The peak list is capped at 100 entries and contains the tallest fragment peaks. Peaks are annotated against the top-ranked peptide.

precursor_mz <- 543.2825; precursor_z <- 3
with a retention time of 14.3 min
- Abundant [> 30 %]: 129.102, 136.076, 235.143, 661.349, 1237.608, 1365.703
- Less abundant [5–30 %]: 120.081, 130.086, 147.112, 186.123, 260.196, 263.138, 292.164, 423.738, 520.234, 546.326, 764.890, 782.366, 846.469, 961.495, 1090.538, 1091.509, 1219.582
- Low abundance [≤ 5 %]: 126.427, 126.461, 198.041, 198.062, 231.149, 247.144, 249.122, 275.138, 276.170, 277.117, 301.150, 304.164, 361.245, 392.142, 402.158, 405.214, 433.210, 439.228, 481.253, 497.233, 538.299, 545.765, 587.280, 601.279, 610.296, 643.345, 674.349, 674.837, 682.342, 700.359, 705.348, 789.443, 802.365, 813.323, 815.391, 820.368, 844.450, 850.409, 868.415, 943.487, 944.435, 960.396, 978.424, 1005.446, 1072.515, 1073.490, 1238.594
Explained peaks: 147.112 -> y1 +K; 260.196 -> y2 +I; 361.245 -> y3 +T; 546.326 -> y5 +GQ; 661.349 -> y6 +D; 789.443 -> y7 +K; 846.469 -> y8 +G; 423.738 -> y8²⁺; 961.495 -> y9 +D; 481.253 -> y9²⁺; 1090.538 -> y10 +E; 545.765 -> y10²⁺; 1237.608 -> y11 +F; 1365.703 -> y12 +K; 764.890 -> y13²⁺ +Y; 263.138 -> b2 +VY; 538.299 -> b4 +KF; 782.366 -> b6 +ED; 129.102 -> y1-H2O; 130.086 -> y1-NH3; 643.345 -> y6-H2O; 943.487 -> y9-H2O; 1072.515 -> y10-H2O; 1219.582 -> y11-H2O; 610.296 -> y11-H2O²⁺; 674.349 -> y12-H2O²⁺; 674.837 -> y12-NH3²⁺; 235.143 -> a2; 186.123 -> int(GK); 249.122 -> int(FE-CO); 276.170 -> int(KF); 277.117 -> int(FE); 292.164 -> int(YK); 301.150 -> int(DGK); 405.214 -> int(KFE); 120.081 -> imm F; 136.076 -> imm Y
First choice: VYKFEDGKDGQTIK
Est. probability: 99%
Modifications: none; Chemical formula: C73H114N18O24; Precursor error: +0.2 ppm; Cleavages seen: 12 of 13; Protein match: DNA-directed RNA polymerases I, II, and III subunit RPABC3 (SMACR_03803, A0A8S9A3M8); Position in protein: 104-117; Protein's organism: Sordaria macrospora; Precursor neutral mass: 1626.826 Da; Residues the ladder does not order: G10-Q11

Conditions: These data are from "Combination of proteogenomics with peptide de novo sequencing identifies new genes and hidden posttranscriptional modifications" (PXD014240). The sample under study is from Sordaria macrospora. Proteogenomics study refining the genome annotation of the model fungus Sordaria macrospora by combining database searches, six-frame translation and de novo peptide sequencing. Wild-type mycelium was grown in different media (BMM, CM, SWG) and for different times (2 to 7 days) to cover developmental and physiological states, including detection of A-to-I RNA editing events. Sample conditions: strain: R19027 (wild type); genotype: wild type; genome: PRJNA391581; material: mycelium; time: 7 days; medium: BMM liquid medium; method: trypsin digestion, pH 8. Digestion was done with trypsin.